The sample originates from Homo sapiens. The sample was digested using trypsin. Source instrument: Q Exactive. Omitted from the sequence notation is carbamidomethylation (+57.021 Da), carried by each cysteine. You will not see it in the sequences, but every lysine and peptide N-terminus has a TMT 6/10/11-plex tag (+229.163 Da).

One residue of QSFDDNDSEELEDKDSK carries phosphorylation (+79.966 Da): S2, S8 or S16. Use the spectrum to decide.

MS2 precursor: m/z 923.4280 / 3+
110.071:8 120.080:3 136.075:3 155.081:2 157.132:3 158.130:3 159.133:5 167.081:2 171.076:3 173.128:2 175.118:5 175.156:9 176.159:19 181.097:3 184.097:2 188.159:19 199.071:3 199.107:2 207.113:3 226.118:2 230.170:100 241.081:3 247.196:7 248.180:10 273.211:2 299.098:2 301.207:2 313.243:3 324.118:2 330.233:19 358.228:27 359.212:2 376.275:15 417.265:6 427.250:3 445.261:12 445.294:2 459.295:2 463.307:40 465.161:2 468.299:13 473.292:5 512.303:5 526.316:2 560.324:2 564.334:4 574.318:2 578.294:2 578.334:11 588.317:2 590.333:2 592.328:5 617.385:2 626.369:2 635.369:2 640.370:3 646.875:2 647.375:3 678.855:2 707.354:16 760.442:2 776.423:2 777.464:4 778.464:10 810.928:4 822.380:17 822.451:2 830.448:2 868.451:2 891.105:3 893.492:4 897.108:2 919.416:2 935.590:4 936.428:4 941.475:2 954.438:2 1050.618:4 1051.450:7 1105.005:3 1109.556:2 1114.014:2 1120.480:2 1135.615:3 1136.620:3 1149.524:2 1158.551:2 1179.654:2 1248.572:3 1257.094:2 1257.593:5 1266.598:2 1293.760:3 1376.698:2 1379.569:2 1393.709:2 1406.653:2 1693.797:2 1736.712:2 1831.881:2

A fit to b2 at 445.261, b4 at 707.354 and b5 at 822.380 is obtained with S8 and not with S2. Localization to S8 is in line with y2 at 463.307, y4²⁺ at 468.299 and y3 at 578.334; localization to S16 is not. The position is S8, as in QSFDDNDS(+79.97)EELEDKDSK.

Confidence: 99%
Fragment matches:
376.275 → y1
463.307 → y2
578.334 → y3
935.590 → y4
468.299 → y4²⁺
1050.618 → y5
1179.654 → y6
590.333 → y6²⁺
646.875 → y7²⁺
358.228 → b1
445.261 → b2
592.328 → b3
707.354 → b4
822.380 → b5
936.428 → b6
1051.450 → b7
445.294 → y2-H2O
560.324 → y3-H2O
459.295 → y4-H2O²⁺
427.250 → b2-H2O
574.318 → b3-H2O
1120.480 → b8-H3PO4
330.233 → a1
417.265 → a2
564.334 → a3
465.161 → int(SFDD)
588.317 → int(DKD)
120.080 → imm. F
230.170 → cleaved tag